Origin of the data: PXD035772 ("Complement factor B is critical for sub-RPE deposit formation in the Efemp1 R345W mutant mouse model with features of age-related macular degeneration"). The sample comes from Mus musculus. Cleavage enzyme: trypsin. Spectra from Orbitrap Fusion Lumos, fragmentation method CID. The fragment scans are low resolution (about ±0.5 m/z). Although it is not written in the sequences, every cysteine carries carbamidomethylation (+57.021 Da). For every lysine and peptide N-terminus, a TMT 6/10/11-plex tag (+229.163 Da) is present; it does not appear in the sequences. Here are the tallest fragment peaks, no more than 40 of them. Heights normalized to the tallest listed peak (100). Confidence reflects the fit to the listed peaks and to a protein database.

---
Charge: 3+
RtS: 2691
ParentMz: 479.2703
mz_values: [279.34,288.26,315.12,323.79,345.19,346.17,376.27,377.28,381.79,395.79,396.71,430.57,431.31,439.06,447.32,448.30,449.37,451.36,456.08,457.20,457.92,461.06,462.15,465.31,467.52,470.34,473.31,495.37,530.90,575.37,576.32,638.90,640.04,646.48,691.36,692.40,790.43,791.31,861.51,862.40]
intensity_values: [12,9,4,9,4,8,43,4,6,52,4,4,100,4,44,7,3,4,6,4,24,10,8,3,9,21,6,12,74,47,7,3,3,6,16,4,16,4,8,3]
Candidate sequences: {"GAADM[Oxidation]VAQAK": "99%"}
Calculated monoisotopic mass: 1434.7906 Da; Error: -1.1 ppm; Cleavages seen: 5 of 9; Protein: Dihydropyrimidinase-related protein 4 (Dpysl4, O35098); Position in protein: 259-268; Protein's organism: Mus musculus; Observed mass: 1434.789 Da
Fragment ions:
| m/z | ion |
|---|---|
| 431.31 | b7++ |
| 530.90 | b9++ |
| 395.79 | b6++ |
| 575.37 | y3 |
| 447.32 | y2 |
| 376.27 | y1 |
| 691.36 | b5 |
| 790.43 | b6 |
| 495.37 | b8++ or y7-H2O++ |
| 323.79 | y4++ |
| 288.26 | y3++ |
| 861.51 | b7 |
| 346.17 | b5++ |
| 576.32 | y3 iso1 |
| 448.30 | y2 iso1 |
| 646.48 | y4 |
| 377.28 | y1 iso1 |
| 791.31 | b6 iso1 |
| 692.40 | b5 iso1 |
| 862.40 | b7 iso1 |